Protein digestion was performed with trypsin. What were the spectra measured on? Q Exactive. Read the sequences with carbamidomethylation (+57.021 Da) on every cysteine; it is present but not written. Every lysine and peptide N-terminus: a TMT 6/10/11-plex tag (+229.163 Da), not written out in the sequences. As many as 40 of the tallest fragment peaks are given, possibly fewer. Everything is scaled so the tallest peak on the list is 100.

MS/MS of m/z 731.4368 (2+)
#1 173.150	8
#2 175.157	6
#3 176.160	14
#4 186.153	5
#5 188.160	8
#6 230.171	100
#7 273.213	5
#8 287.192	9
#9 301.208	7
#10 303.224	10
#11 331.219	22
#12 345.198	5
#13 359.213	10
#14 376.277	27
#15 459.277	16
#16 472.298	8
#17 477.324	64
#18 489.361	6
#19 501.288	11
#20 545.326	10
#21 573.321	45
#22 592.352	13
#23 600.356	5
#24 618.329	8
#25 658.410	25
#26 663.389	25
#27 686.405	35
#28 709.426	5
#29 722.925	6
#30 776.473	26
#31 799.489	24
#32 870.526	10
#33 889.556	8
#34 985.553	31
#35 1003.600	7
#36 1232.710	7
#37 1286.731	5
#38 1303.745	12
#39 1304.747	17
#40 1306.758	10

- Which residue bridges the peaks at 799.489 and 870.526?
  The match is alanine (A): gap 71.037, residue mass 71.037.

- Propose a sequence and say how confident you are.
  1. TQNIIADTK 99%

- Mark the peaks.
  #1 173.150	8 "unassigned"
#2 175.157	6 "unassigned"
#3 176.160	14 "unassigned"
#4 186.153	5 "unassigned"
#5 188.160	8 "unassigned"
#6 230.171	100 "whole tag"
#7 273.213	5 "unassigned"
#8 287.192	9 "unassigned"
#9 301.208	7 "unassigned"
#10 303.224	10 "a1"
#11 331.219	22 "b1"
#12 345.198	5 "unassigned"
#13 359.213	10 "unassigned"
#14 376.277	27 "y1"
#15 459.277	16 "b2"
#16 472.298	8 "unassigned"
#17 477.324	64 "y2"
#18 489.361	6 "unassigned"
#19 501.288	11 "unassigned"
#20 545.326	10 "a3"
#21 573.321	45 "b3"
#22 592.352	13 "y3"
#23 600.356	5 "unassigned"
#24 618.329	8 "unassigned"
#25 658.410	25 "a4"
#26 663.389	25 "y4"
#27 686.405	35 "b4"
#28 709.426	5 "unassigned"
#29 722.925	6 "p-NH3^2"
#30 776.473	26 "y5"
#31 799.489	24 "b5"
#32 870.526	10 "b6"
#33 889.556	8 "y6"
#34 985.553	31 "b7"
#35 1003.600	7 "y7"
#36 1232.710	7 "unassigned"
#37 1286.731	5 "unassigned"
#38 1303.745	12 "unassigned"
#39 1304.747	17 "unassigned"
#40 1306.758	10 "unassigned"

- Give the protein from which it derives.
  Aminopeptidase Y (APE3, P37302), residues 293 to 301.